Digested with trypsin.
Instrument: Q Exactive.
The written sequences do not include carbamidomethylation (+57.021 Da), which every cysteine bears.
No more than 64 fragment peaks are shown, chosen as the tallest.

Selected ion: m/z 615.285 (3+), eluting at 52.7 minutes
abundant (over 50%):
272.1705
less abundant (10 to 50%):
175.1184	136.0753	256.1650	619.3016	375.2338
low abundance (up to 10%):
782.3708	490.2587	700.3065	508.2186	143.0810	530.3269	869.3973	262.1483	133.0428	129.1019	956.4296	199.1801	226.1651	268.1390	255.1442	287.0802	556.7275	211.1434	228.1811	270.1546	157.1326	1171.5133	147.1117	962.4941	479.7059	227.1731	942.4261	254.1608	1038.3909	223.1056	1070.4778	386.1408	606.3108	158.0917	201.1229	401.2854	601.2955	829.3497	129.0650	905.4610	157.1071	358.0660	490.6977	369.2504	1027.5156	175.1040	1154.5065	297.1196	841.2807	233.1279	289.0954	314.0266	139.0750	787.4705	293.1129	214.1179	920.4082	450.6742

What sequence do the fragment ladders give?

From precursor m/z 615.285 and charge 3+, the neutral mass comes to 1842.833 Da.

The y ladder begins at 19.018 (water plus a proton) and is read from the C-terminus:
y1 175.1184: +156.1006 = R
y2 262.1483: +87.0299 = S
y3 375.2338: +113.0855 = L/I
y4 490.2587: +115.0249 = D
y5 619.3016: +129.0429 = E
y6 782.3708: +163.0692 = Y
y7 869.3973: +87.0265 = S
y8 956.4296: +87.0323 = S
y9 1070.4778: +114.0482 = N
y10 1171.5133: +101.0355 = T
From the last y ion to the intact peptide (MH+): 672.33 = an unassigned stretch

b series from the N-terminal end, starting value H+ (1.007):
b2 143.0810: +142.0737 = a gap consistent with A + A
b3 256.1650: +113.0840 = L/I
b4 369.2504: +113.0854 = L/I

Between the cleavages of b 369.2504 and y 1171.5133, by the precursor mass: 304.08 = an unassigned stretch

What the steps support is <142.0737>LL<304.08>TNSSYEDLSR; they leave the rest open. L is written for L/I.

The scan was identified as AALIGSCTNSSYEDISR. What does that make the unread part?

The gap of 142.0737 is AA, calculated 142.074.
The gap of 304.08 is GSC(+57.02), calculated 304.084.
Total: 1842.842 Da calculated, 1842.833 Da from the precursor.

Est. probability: 99%
Fragment matches:
- y1, 175.1184
- y2, 262.1483
- y3, 375.2338
- y4, 490.2587
- y5, 619.3016
- y6, 782.3708
- y7, 869.3973
- y8, 956.4296
- y9, 1070.4778
- y10, 1171.5133
- b2, 143.0810
- b3, 256.1650
- b4, 369.2504
- y1-H2O, 157.1071
- y1-NH3, 158.0917
- y5-H2O, 601.2955
- Imm-C(cam), 133.0428
- Imm-Y, 136.0753